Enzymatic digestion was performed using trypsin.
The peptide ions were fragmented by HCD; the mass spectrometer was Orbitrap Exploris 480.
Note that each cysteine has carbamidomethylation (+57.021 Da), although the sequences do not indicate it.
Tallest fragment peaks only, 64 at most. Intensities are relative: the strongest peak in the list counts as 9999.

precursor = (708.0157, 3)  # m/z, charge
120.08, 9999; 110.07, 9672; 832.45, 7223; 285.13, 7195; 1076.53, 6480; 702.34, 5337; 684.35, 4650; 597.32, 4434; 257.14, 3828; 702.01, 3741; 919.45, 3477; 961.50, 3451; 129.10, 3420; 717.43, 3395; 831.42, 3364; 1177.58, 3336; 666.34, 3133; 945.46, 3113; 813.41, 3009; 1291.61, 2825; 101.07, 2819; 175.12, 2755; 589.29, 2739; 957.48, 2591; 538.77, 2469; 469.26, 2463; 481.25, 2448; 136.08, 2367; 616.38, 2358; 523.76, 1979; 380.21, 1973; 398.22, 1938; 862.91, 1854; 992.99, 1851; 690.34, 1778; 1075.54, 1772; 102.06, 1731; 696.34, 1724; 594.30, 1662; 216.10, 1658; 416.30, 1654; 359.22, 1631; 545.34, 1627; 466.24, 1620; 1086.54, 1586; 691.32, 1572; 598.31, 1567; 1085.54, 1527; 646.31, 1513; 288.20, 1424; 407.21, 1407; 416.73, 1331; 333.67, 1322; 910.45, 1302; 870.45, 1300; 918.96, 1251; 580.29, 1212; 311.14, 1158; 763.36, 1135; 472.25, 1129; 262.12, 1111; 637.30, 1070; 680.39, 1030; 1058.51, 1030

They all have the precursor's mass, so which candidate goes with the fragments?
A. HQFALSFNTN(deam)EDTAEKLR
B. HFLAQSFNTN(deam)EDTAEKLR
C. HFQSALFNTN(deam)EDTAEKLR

Pick B, HFLAQSFNTN(deam)EDTAEKLR.

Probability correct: 99%
Annotated peaks:
- 101.07: immonium Q
- 102.06: immonium E
- 110.07: immonium H
- 120.08: immonium F
- 175.12: y1
- 216.10: internal QS
- 257.14: a2
- 262.12: internal FN
- 285.13: b2
- 288.20: y2
- 333.67: b6-H2O 2+
- 359.22: y6 2+
- 380.21: b3-H2O
- 398.22: b3
- 407.21: b7-H2O 2+
- 416.30: y3
- 416.73: y7 2+
- 469.26: b4
- 472.25: y8-H2O 2+
- 481.25: y8 2+
- 523.76: b9 2+
- 538.77: y9 2+
- 545.34: y4
- 580.29: b5-NH3
- 589.29: y10 2+
- 597.32: b5
- 616.38: y5
- 637.30: y11-H2O 2+
- 646.31: y11 2+
- 666.34: b6-H2O
- 684.35: b6
- 702.01: precursor-H2O 3+
- 702.34: precursor-NH3 3+
- 717.43: y6
- 763.36: y13 2+
- 813.41: b7-H2O
- 831.42: b7
- 832.45: y7
- 862.91: y15 2+
- 910.45: y16-H2O 2+
- 919.45: y16 2+
- 945.46: b8
- 961.50: y8
- 992.99: y17 2+
- 1058.51: y9-H2O
- 1076.53: y9
- 1177.58: y10
- 1291.61: y11